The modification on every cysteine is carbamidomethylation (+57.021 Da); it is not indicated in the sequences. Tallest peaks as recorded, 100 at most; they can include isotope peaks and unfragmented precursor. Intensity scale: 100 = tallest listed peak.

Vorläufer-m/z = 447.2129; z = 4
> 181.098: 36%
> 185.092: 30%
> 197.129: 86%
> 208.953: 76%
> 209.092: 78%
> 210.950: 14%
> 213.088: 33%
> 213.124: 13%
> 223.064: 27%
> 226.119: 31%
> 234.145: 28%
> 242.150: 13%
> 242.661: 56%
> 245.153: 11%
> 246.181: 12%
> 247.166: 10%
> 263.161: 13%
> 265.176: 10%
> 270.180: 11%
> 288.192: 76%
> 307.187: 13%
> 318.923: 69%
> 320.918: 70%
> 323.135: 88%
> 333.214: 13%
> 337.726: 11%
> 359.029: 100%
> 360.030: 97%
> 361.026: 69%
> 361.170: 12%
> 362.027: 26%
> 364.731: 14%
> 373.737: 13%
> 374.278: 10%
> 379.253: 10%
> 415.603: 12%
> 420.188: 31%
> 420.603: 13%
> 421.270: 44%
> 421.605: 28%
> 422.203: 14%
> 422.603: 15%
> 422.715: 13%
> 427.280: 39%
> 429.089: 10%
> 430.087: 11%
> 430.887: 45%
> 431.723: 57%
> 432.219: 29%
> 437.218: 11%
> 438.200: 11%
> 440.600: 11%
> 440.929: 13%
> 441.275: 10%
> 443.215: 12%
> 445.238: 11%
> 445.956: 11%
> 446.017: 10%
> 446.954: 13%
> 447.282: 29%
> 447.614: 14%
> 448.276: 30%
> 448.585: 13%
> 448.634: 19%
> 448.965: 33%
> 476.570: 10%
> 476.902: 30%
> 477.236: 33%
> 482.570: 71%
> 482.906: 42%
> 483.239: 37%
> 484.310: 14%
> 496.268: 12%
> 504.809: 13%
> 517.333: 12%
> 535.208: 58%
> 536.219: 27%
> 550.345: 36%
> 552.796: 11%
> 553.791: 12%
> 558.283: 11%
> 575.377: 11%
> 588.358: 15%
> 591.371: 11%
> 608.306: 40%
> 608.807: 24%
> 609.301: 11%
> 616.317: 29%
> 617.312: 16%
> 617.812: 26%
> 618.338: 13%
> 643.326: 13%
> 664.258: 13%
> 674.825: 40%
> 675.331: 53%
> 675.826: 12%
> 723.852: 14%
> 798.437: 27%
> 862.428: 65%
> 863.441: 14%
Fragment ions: 246.181 [y_2] | 374.278 [y_3] | 245.153 [y_4^2] | 618.338 [y_5] | 862.428 [y_7] | 431.723 [y_7^2] | 552.796 [y_9^2] | 617.312 [y_10^2] | 674.825 [y_11^2] | 482.570 [y_12^3] | 226.119 [b_2] | 438.200 [b_4] | 798.437 [y_7-64] | 422.715 [y_7-18^2] | 608.306 [y_10-18^2] | 209.092 [b_2-17] | 323.135 [b_3-18] | 420.188 [b_4-18] | 535.208 [b_5-18] | 664.258 [b_6-18] | 482.906 [y_12^3 M+1] | 483.239 [y_12^3 M+2] | 608.807 [y_10-18^2 M+1] | 675.331 [y_11^2 M+1]
Putative peptide: QPDPDENKPM[Oxidation]EDKVK
Confidence: 99%
Formula: C74H120N20O29S; Monoisotopic mass: 1784.8251 Da; Precursor mass error: -1.4 ppm; Matched intensity: 31%; Species: Homo sapiens; Order taken from the database: Q1-P2, N7-K8, P9-M10, V14-K15

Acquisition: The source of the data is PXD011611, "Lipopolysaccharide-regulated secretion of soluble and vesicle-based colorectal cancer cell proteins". Sample from Homo sapiens. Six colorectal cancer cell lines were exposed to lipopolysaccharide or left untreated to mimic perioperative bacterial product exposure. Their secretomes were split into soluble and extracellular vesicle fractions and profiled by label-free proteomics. Experimental condition: health: colorectal cancer. Enzymatic digestion was performed using trypsin. Tandem mass spectra were obtained on Q Exactive by means of HCD fragmentation.